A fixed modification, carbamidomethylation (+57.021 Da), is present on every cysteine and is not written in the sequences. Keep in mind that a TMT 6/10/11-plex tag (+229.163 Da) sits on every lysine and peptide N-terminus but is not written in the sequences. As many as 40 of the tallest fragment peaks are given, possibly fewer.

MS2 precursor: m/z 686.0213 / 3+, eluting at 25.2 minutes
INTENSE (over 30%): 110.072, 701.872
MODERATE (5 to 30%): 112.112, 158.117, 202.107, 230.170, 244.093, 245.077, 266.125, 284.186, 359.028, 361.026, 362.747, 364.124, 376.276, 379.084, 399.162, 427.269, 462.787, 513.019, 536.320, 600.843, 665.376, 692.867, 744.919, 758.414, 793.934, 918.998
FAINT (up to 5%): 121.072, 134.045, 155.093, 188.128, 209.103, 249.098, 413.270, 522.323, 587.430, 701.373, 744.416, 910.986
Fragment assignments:
b8++	701.872
immonium H	110.072
whole tag	230.170
b3++	427.269
y2-H2O+	244.093
b9++	758.414
b4++	462.787
b10++	793.934
b6++	600.843
int(HQ)	266.125
y3+	399.162
y2-NH3+	245.077
b2++	362.747
b8-H2O++	692.867
b5++	536.320
int(AH)	209.103
b1+	587.430
y1+	134.045
Candidates:
#1 KHEAFESDLAAHQD - 0.99
Theoretical neutral mass: 2055.0427 Da
Precursor error: -0.3 ppm
Bond coverage: 11 of 13
Neutral mass: 2055.042 Da
Peptide ends: one end was not made by the enzyme
Order not shown by the fragments: S7-D8, H12-Q13

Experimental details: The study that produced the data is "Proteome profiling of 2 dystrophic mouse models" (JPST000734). Sample species: Mus musculus. Recorded for this sample: strain: C57BL/6 background; material: tibialis anterior muscle; health: mixed: healthy and Duchenne muscular dystrophy models; multiplexed genotypes: wild type, mdx, mdx52 (3 mice each); fraction: IEF fraction 71. Digest: trypsin. Instrument used: Q Exactive. Fragmentation used: HCD.